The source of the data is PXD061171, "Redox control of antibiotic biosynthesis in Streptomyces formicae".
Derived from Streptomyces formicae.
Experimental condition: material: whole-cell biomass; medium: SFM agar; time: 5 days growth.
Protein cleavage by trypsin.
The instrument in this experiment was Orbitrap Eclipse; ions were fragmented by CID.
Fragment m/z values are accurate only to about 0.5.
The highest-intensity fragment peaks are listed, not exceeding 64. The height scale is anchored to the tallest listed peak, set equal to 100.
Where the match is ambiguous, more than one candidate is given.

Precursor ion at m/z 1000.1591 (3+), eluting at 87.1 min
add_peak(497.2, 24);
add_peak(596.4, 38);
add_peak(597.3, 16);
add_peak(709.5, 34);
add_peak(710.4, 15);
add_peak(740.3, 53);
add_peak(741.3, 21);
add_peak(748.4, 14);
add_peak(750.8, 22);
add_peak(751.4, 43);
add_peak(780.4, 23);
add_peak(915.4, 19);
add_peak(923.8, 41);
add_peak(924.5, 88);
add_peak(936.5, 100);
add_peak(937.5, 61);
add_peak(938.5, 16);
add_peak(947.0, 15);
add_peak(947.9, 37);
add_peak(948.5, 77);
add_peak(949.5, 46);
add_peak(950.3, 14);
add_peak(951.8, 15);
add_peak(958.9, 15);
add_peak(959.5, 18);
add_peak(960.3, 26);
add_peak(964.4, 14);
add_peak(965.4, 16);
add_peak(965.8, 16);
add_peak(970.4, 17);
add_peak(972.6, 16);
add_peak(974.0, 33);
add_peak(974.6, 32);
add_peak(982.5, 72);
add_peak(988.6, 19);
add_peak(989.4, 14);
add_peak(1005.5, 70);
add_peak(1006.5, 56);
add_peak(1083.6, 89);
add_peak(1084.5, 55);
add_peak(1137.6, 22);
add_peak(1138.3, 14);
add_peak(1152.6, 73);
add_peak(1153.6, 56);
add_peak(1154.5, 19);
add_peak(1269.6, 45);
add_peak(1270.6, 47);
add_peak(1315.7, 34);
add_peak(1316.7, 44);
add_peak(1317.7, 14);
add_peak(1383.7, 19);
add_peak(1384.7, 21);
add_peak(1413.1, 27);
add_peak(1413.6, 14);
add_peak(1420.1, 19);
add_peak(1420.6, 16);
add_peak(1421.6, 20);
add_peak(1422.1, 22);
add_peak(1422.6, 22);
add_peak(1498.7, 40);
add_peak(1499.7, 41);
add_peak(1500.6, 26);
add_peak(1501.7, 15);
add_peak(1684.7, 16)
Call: [TMTpro]-TSSC[Carbamidomethyl]PVFWNDGQYFGPAAIVNAHR
Probability: 0.99
Mods: a TMTpro tag on the N-terminus and carbamidomethylation on C4
Matched intensity: 58%
Specificity: one end was not made by the enzyme
What each peak is: 497.2 [y4], 596.4 [y5], 709.5 [y6], 780.4 [y7], 948.5 [y9], 1005.5 [y10], 1152.6 [y11], 1315.7 [y12], 750.8 [y14++], 958.9 [y17++], 740.3 [b4], 936.5 [b6], 1083.6 [b7], 1269.6 [b8], 1383.7 [b9], 1498.7 [b10], 923.8 [b13++], 1413.1 [b23++], 597.3 [y5 13C], 710.4 [y6 13C], 741.3 [b4 13C], 937.5 [b6 13C], 949.5 [y9 13C], 1006.5 [y10 13C], 1084.5 [b7 13C], 1153.6 [y11 13C], 1384.7 [b9 13C], 1499.7 [b10 13C]